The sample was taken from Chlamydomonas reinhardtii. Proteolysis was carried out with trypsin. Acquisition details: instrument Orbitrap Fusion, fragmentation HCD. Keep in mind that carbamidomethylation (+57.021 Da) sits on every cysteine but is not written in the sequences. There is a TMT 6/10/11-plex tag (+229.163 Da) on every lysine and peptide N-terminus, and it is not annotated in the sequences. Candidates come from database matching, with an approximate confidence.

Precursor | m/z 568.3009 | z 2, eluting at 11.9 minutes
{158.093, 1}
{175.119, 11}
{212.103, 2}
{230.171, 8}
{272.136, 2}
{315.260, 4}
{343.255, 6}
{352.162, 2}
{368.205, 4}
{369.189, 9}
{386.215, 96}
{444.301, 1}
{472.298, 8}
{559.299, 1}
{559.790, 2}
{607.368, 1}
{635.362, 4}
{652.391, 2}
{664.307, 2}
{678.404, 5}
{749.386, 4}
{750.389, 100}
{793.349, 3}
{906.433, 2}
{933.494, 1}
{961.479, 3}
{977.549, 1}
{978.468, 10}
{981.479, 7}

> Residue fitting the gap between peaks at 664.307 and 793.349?
The residue mass of glutamate (E) is 129.043, which matches the gap of 129.042.

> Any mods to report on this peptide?
No modification to report.

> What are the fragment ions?
175.12 (y1) | 386.22 (y3) | 664.31 (y5) | 793.35 (y6) | 343.26 (b1) | 472.30 (b2) | 635.36 (b3) | 750.39 (b4) | 961.48 (b6) | 158.09 (y1-NH3) | 272.14 (y2-NH3) | 368.21 (y3-H2O) | 369.19 (y3-NH3) | 315.26 (a1) | 444.30 (a2) | 607.37 (a3) | 933.49 (a6) | 559.30 (parent-H2O++) | 559.79 (parent-NH3++) | 212.10 (int PN) | 230.17 (tag ion)

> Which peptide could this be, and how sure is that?
IEYDPNR
Chance of being right: 0.98
Not ruled out: -

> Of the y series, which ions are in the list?
y1, y3, y5 and y6.